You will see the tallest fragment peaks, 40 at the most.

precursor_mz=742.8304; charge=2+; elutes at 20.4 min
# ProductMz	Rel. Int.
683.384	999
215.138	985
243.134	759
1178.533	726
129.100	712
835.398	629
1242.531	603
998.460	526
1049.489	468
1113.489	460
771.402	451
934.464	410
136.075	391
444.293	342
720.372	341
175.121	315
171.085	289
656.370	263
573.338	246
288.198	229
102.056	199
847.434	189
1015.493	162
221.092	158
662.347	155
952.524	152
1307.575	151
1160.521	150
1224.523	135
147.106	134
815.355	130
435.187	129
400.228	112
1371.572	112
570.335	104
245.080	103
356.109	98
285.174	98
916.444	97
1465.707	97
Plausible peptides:
1. LEEDYDM[Oxidation]EGVLR (confidence 99%)
Monoisotopic mass: 1483.6501 Da
Backbone bonds with an ion: 9 of 11
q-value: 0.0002
Observed mass: 1483.646 Da
Order not fixed by the main ion series: G9-L11
Marked peaks:
175.121	y1 +R
444.293	y4 +GVL
573.338	y5 +E
720.372	y6 +M[Oxidation]
835.398	y7 +D
998.460	y8 +Y
1113.489	y9 +D
1242.531	y10 +E
1371.572	y11 +E
243.134	b2 +LE
656.370	y6-64
771.402	y7-64
934.464	y8-64
1049.489	y9-64
1178.533	y10-64
1224.523	y10-18
1307.575	y11-64
215.138	a2
102.056	E immonium
136.075	Y immonium

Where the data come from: Proteolysis: trypsin.